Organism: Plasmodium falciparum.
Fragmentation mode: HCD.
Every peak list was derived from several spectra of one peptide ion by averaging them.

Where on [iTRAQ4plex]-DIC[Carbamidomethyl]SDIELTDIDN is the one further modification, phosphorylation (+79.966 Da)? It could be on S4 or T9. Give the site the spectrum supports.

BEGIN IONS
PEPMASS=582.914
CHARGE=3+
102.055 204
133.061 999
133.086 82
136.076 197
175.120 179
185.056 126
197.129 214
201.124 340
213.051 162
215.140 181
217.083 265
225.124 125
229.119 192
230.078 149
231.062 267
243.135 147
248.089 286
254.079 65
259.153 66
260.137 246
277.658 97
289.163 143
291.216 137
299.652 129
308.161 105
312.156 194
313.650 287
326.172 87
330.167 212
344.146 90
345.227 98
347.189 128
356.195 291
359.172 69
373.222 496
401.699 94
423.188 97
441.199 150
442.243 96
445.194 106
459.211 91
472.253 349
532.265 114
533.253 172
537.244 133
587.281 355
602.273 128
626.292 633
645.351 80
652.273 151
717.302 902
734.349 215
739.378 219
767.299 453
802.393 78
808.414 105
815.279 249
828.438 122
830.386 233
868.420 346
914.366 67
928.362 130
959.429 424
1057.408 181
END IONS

[iTRAQ4plex]-DIC[Carbamidomethyl]S[Phospho]DIELTDIDN, modified at S4. The evidence from b5 at 815.279, b6 at 928.362 and b7 at 1057.408 fits S4 and not T9.

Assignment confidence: 0.99
Interpreted peaks: y1 133.061 | y2 248.089 | b1 260.137 | b2 373.222 | b3 533.253 | b5 815.279 | b6 928.362 | b7 1057.408 | y2-H2O 230.078 | y2-NH3 231.062 | y3-NH3 344.146 | b4-H3PO4 602.273 | b5-H3PO4 717.302 | b6-H3PO4 830.386 | b7-H3PO4 959.429 | a2 345.227 | internal LTD-H2O 312.156 | internal LTD 330.167 | internal TDID 445.194 | internal ELTD 459.211 | imm(E) 102.055